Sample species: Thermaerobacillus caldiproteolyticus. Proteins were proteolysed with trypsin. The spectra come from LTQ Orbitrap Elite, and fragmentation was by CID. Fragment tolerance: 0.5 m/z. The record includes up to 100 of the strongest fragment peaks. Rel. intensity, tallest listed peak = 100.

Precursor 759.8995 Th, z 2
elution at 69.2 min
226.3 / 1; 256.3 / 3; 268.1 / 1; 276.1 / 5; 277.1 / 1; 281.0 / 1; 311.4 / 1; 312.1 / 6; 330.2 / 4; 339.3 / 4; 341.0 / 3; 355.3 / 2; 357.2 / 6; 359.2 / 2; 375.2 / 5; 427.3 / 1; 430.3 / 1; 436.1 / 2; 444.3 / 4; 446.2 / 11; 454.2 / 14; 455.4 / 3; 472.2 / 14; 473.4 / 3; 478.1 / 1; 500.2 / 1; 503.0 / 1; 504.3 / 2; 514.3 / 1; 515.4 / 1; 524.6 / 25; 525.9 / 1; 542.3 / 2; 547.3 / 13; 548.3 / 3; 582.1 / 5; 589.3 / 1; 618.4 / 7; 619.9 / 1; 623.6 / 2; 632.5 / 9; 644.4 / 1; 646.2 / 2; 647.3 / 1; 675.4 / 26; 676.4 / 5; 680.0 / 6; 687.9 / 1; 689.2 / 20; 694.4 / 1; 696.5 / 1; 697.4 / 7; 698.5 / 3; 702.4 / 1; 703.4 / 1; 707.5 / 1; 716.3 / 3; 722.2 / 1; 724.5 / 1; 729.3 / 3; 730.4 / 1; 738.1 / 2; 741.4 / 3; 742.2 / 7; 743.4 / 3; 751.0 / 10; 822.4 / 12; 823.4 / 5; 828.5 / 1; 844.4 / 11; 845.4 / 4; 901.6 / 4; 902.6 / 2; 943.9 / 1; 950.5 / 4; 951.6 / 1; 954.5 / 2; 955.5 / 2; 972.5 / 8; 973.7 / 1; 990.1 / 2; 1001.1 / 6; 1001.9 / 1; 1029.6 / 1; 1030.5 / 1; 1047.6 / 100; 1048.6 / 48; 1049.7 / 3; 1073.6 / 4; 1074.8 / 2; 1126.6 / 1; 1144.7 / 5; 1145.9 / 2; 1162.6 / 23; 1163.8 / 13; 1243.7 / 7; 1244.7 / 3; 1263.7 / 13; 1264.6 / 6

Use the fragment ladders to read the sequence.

The precursor is at m/z 759.8995, its charge is 2+, and its neutral mass is 1517.784 Da.

y-ion series, C-terminus onward, starting at 19.018 (water plus a proton):
y2 276.1: +257.1 = a gap that fits A + W, or C(+57.02) + P, or E + K/Q, or R + T (order open)
y3 375.2: +99.1 = V
y4 446.2: +71.0 = A
y5 547.3: +101.1 = T
y6 618.4: +71.1 = A
y7 675.4: +57.0 = G
y8 822.4: +147.0 = F
y9 950.5: +128.1 = K/Q
y10 1047.6: +97.1 = P
y11 1162.6: +115.0 = D
y12 1263.7: +101.1 = T
Intact peptide (MH+) less the final y ion: 255.1 = a gap that fits R + V (order open)

The b series goes from the N-terminus, and its starting value is a proton (1.007):
b(n) 357.2: +356.2 = a stretch that the mass alone does not identify
b(n) 472.2: +115.0 = D
b(n) 697.4: +225.2 = a gap that fits K/Q + P (order open)
b(n) 844.4: +147.0 = F
b(n) 901.6: +57.2 = G
b(n) 972.5: +70.9 = A
b(n) 1073.6: +101.1 = T
b(n) 1243.7: +170.1 = a gap that fits A + V, or G + L/I (order open)
MH+ - H2O - last b ion: 257.1 = a gap that fits A + W, or C(+57.02) + P, or E + K/Q, or R + T (order open)

Together the steps give (255.1 Da)TDP(K/Q)FGATAV(257.1 Da), with each open stretch written as its mass.

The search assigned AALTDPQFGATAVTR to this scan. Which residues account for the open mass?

255.1 = AAL (calculated 255.158)
257.1 = TR (calculated 257.149)
Its calculated mass is 1517.784 Da, and the precursor gives 1517.784.

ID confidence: confident, 99%
Identified fragments: 276.1 [y2], 339.3 [b4-H2O], 357.2 [b4], 375.2 [y3], 444.3 [a5], 446.2 [y4], 454.2 [b5-H2O], 455.4 [b5-H2O iso1], 472.2 [b5], 473.4 [b5 iso1], 524.6 [y10 2+], 547.3 [y5], 548.3 [y5 iso1], 618.4 [y6], 632.5 [y12 2+], 675.4 [y7], 676.4 [y7 iso1], 689.2 [y13 2+], 697.4 [b7], 698.5 [b7 iso1], 751.0 [prec-H2O 2+], 822.4 [y8], 823.4 [y8 iso1], 844.4 [b8], 845.4 [b8 iso1], 901.6 [b9], 902.6 [b9 iso1], 950.5 [y9], 951.6 [y9 iso1], 954.5 [b10-H2O], 955.5 [b10-NH3], 972.5 [b10], 973.7 [b10 iso1], 1047.6 [y10], 1048.6 [y10 iso1], 1073.6 [b11], 1162.6 [y11], 1243.7 [b13], 1244.7 [b13 iso1], 1263.7 [y12], 1264.6 [y12 iso1]